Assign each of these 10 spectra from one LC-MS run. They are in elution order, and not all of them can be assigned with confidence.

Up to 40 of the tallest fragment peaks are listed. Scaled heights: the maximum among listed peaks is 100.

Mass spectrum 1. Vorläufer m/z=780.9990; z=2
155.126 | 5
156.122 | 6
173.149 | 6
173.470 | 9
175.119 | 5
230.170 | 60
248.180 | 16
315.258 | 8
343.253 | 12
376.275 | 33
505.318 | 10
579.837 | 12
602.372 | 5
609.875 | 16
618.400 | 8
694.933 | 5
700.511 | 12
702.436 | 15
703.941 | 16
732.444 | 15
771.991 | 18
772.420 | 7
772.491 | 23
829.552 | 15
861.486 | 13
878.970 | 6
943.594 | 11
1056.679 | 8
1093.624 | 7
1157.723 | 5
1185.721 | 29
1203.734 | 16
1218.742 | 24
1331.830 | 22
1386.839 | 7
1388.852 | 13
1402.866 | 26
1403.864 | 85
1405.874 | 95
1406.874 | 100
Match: [TMT6plex]-IK[TMT6plex]ENLEK[TMT6plex], weak; else [TMT6plex]-LK[TMT6plex]ENLEK[TMT6plex], weak
The I/L forms fit the peaks equally well.
Labelled peaks under the best match: 230.17 (tag ion) | 376.28 (y1) | 1185.72 (b6) | 1218.74 (y6) | 772.49 (parent-NH3^2) | 771.99 (parent-H2O^2) | 609.88 (y6^2) | 732.44 (y4) | 829.55 (b3) | 861.49 (y5) | 343.25 (b1) | 700.51 (b2) | 943.59 (b4) | 505.32 (y2) | 315.26 (a1) | 618.40 (y3) | 1056.68 (b5) | 1157.72 (a6)

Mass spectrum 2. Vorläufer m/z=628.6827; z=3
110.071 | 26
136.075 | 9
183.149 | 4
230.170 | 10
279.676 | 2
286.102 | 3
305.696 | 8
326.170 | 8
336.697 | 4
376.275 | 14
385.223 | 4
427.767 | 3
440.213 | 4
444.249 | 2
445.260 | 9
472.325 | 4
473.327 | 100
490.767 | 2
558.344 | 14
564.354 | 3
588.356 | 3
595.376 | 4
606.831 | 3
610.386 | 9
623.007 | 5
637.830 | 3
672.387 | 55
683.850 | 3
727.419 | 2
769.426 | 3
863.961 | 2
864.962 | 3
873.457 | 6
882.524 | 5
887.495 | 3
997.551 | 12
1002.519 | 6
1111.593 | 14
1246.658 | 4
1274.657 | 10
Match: [TMT6plex]-NTINPIDNYHPK[TMT6plex], very strong
Monoisotopic mass: 1883.0307 Da
Error: -2.3 ppm
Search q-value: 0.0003
Taxon: Chaetomium thermophilum
Labelled peaks: 473.33 (y2) | 672.39 (b4) | 110.07 (immonium H) | 1111.59 (b8) | 558.34 (b3) | 376.28 (y1) | 997.55 (b7) | 1274.66 (b9) | 230.17 (tag ion) | 136.08 (immonium Y) | 610.39 (y3) | 445.26 (b2) | 305.70 (y3^2) | 326.17 (PID internal) | 1002.52 (y6) | 882.52 (b6) | 623.01 (parent-NH3^3) | 440.21 (NPID internal) | 1246.66 (a9) | 887.50 (y5) | 606.83 (y8^2) | 444.25 (y5^2)

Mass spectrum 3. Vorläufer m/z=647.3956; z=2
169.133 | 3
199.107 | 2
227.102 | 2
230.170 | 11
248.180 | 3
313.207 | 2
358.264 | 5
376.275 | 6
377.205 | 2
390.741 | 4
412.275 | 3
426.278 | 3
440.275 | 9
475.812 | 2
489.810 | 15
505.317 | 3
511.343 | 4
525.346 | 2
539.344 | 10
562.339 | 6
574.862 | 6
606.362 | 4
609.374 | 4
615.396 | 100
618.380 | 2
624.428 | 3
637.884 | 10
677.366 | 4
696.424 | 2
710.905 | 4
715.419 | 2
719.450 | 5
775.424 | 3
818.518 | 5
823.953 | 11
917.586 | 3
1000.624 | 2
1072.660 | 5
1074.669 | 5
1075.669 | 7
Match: [TMT6plex]-M[Oxidation]VVLTEK[TMT6plex], strong
Monoisotopic mass: 1292.7780 Da
Error: -1.0 ppm
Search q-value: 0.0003
Taxon: Chaetomium thermophilum
Labelled peaks: 615.40 (parent-CH4SO^2) | 230.17 (tag ion) | 376.28 (y1) | 358.26 (y1-H2O) | 719.45 (y4) | 818.52 (y5) | 606.36 (y3) | 511.34 (b3-CH4SO) | 917.59 (y6) | 505.32 (y2) | 624.43 (b4-CH4SO) | 412.28 (b2-CH4SO) | 377.21 (b1)

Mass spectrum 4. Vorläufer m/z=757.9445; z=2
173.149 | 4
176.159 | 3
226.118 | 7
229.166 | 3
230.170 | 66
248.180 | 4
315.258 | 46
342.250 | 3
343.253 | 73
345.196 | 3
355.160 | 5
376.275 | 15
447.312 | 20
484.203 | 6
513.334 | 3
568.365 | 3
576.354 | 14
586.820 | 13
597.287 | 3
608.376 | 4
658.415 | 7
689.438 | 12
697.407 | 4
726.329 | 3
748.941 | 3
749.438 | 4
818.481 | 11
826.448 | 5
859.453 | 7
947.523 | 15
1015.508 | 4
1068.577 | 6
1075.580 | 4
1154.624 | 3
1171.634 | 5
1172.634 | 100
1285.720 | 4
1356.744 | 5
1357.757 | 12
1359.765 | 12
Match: [TMT6plex]-IPQEELEAK[TMT6plex], very strong
Monoisotopic mass: 1513.8758 Da
Error: -0.9 ppm
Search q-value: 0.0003
Taxon: Chaetomium thermophilum
Labelled peaks: 1172.63 (y8) | 343.25 (b1) | 230.17 (tag ion) | 315.26 (a1) | 447.31 (y2) | 376.28 (y1) | 947.52 (y6) | 576.35 (y3) | 586.82 (y8^2) | 689.44 (y4) | 818.48 (y5) | 226.12 (PQ internal) | 1068.58 (b7) | 484.20 (PQEE internal) | 826.45 (b5) | 355.16 (PQE internal) | 1075.58 (y7) | 749.44 (parent-H2O^2 isotope) | 697.41 (b4) | 726.33 (PQEELE internal) | 748.94 (parent-H2O^2) | 1154.62 (y8-H2O) | 597.29 (PQEEL internal) | 568.37 (b3)

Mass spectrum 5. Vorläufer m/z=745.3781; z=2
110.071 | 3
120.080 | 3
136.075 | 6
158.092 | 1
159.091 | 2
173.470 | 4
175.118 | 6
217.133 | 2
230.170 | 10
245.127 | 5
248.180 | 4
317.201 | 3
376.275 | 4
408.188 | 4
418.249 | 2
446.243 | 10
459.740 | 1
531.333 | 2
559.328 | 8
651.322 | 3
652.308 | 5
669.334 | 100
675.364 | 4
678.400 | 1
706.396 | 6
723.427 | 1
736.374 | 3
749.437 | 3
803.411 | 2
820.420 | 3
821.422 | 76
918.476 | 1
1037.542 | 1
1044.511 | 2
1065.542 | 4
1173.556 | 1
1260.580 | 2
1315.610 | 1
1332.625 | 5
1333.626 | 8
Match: [TMT6plex]-SELFDPFYSR, very strong
Monoisotopic mass: 1488.7452 Da
Error: -2.4 ppm
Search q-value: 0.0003
Taxon: Chaetomium thermophilum
Labelled peaks: 669.33 (y5) | 821.42 (b5) | 230.17 (tag ion) | 446.24 (b2) | 559.33 (b3) | 175.12 (y1) | 706.40 (b4) | 136.08 (immonium Y) | 652.31 (y5-NH3) | 245.13 (y2-NH3) | 408.19 (y3-NH3) | 1065.54 (b7) | 651.32 (y5-H2O) | 120.08 (immonium F) | 317.20 (b1) | 736.37 (parent-H2O^2) | 418.25 (a2) | 1044.51 (y8) | 531.33 (a3) | 803.41 (b5-H2O) | 1173.56 (y9) | 678.40 (a4) | 158.09 (y1-NH3) | 1037.54 (a7) | 918.48 (b6)

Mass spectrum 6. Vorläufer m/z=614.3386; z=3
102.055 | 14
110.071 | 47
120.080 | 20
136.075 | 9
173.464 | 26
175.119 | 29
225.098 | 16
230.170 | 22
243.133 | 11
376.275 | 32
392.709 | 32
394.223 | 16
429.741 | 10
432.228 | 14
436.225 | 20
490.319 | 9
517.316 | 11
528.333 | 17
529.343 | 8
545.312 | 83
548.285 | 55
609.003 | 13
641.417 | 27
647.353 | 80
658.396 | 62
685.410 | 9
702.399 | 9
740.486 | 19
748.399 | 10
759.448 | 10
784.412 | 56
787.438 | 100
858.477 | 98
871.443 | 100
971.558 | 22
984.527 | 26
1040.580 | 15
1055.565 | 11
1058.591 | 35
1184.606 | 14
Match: [TMT6plex]-DSILEALSHVC[Carbamidomethyl]VIR, strong
Monoisotopic mass: 1840.0080 Da
Error: -7.6 ppm
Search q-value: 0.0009
Taxon: Chaetomium thermophilum
Labelled peaks: 787.44 (b5) | 858.48 (b6) | 545.31 (b3) | 658.40 (b4) | 110.07 (immonium H) | 1058.59 (b8) | 175.12 (y1) | 230.17 (tag ion) | 971.56 (b7) | 225.10 (SH internal) | 1040.58 (b8-H2O) | 432.23 (b2) | 102.06 (immonium E) | 517.32 (a3) | 243.13 (LE internal) | 759.45 (a5)

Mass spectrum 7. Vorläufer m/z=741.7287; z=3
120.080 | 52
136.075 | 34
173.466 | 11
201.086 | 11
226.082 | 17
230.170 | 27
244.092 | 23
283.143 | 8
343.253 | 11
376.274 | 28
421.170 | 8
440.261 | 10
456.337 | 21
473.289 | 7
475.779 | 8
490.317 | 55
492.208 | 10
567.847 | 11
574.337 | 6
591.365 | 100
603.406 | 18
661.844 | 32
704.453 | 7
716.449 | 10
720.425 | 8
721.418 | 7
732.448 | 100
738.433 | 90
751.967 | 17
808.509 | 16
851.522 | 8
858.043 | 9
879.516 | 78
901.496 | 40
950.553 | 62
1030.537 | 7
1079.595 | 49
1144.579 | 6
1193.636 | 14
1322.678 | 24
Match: [TMT6plex]-LIFEFAENEYFTNK[TMT6plex], very strong
Monoisotopic mass: 2222.1665 Da
Error: -1.0 ppm
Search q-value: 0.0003
Taxon: Chaetomium thermophilum
Labelled peaks: 591.37 (y3) | 732.45 (b4) | 738.43 (y4) | 879.52 (b5) | 950.55 (b6) | 490.32 (y2) | 120.08 (immonium F) | 1079.60 (b7) | 901.50 (y5) | 136.08 (immonium Y) | 376.27 (y1) | 230.17 (tag ion) | 1322.68 (b9) | 244.09 (EN internal) | 456.34 (b2) | 603.41 (b3) | 226.08 (EN-H2O internal) | 1193.64 (b8) | 343.25 (b1) | 201.09 (AE internal) | 851.52 (a5) | 720.43 (y4-H2O) | 704.45 (a4) | 1030.54 (y6) | 473.29 (y2-NH3) | 574.34 (y3-NH3) | 1144.58 (y7)

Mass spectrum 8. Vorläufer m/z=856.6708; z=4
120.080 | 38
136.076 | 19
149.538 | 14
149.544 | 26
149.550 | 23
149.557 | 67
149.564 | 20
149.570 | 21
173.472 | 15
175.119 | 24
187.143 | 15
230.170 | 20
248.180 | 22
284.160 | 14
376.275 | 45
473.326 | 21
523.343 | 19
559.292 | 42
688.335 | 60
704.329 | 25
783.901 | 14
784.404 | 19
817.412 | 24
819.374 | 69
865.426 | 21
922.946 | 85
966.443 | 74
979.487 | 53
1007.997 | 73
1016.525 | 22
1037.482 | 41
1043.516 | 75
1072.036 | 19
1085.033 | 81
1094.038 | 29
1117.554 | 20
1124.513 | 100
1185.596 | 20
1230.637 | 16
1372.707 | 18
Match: [TMT6plex]-TDEEITQALAAHGYDLGATISAFMEQQQR, very strong
Monoisotopic mass: 3422.6615 Da
Error: -2.2 ppm
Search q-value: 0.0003
Taxon: Chaetomium thermophilum
Labelled peaks: 1124.51 (y9) | 922.95 (b15^2) | 1085.03 (b19-H2O^2) | 1043.52 (b18^2) | 966.44 (y7) | 1008.00 (b17^2) | 819.37 (y6) | 688.34 (y5) | 979.49 (b16^2) | 559.29 (y4) | 1037.48 (y8) | 120.08 (immonium F) | 1094.04 (b19^2) | 704.33 (b4) | 817.41 (b5) | 175.12 (y1) | 865.43 (b14^2) | 1117.55 (b8) | 230.17 (tag ion) | 136.08 (immonium Y) | 784.40 (b13^2 isotope) | 1372.71 (b11) | 1230.64 (b9) | 783.90 (b13^2)

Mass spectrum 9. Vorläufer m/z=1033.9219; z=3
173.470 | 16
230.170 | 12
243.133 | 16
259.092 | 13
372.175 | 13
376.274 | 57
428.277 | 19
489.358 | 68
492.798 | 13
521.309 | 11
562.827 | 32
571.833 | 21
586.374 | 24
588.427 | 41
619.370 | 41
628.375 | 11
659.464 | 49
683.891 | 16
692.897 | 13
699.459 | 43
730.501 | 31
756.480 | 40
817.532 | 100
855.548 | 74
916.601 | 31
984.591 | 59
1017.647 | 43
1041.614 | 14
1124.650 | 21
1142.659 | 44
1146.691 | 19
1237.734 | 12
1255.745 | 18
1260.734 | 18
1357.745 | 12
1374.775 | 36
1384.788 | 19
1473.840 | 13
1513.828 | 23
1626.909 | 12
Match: [TMT6plex]-LAATIGVEGTLEELVNNETVSAAVLK[TMT6plex], very strong
Monoisotopic mass: 3098.7480 Da
Error: -1.3 ppm
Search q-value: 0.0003
Taxon: Chaetomium thermophilum
Labelled peaks: 817.53 (y6) | 855.55 (b7) | 489.36 (y2) | 984.59 (b8) | 376.27 (y1) | 659.46 (y4) | 1142.66 (b10) | 699.46 (b5) | 1017.65 (y8) | 588.43 (y3) | 756.48 (b6) | 1374.78 (y11) | 916.60 (y7) | 730.50 (y5) | 586.37 (b4) | 1513.83 (b13) | 1124.65 (b10-H2O) | 1384.79 (b12) | 1146.69 (y9) | 1255.75 (b11) | 1260.73 (y10) | 243.13 (LE internal) | 1041.61 (b9) | 372.18 (LEE internal) | 1473.84 (y12) | 259.09 (EE internal) | 1626.91 (b14) | 1237.73 (b11-H2O) | 1357.75 (y11-NH3) | 230.17 (tag ion)

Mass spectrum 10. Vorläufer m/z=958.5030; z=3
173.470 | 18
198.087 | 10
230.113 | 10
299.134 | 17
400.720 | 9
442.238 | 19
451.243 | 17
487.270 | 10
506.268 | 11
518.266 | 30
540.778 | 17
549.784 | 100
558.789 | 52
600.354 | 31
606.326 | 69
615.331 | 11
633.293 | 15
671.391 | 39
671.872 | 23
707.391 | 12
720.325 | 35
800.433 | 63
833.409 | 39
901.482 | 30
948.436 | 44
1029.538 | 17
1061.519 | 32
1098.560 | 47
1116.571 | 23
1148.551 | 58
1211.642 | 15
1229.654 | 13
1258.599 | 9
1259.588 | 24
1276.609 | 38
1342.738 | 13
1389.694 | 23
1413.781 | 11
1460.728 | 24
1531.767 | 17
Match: [TMT6plex]-DAALAETQSLLAALQSLDLSDNTQR, very strong
Monoisotopic mass: 2872.4981 Da
Error: -3.8 ppm
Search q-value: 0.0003
Taxon: Chaetomium thermophilum
Labelled peaks: 800.43 (b6) | 1148.55 (y10) | 1098.56 (b9-H2O) | 948.44 (y8) | 833.41 (y7) | 671.39 (b5) | 1276.61 (y11) | 720.33 (y6) | 1061.52 (y9) | 600.35 (b4) | 901.48 (b7) | 518.27 (y4) | 1259.59 (y11-NH3) | 1460.73 (y13) | 1389.69 (y12) | 1116.57 (b9) | 1531.77 (y14) | 1029.54 (b8) | 633.29 (y5) | 1211.64 (b10-H2O) | 1342.74 (b11) | 1229.65 (b10) | 1413.78 (b12) | 487.27 (b3) | 230.11 (TQ internal) | 1258.60 (y11-H2O)

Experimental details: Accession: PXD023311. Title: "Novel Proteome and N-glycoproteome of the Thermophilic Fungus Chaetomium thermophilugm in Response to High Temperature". The sample comes from Thermochaetoides thermophila. Recorded for this sample: strain: CGMCC 3.17990; material: mycelium; medium: CCM medium; time: 3 days growth; temperature: 30, 50 and 55 °C mixed in one TMT set; fraction: 6. Proteins were cut into peptides with trypsin. Data were collected with HCD fragmentation on Q Exactive Plus.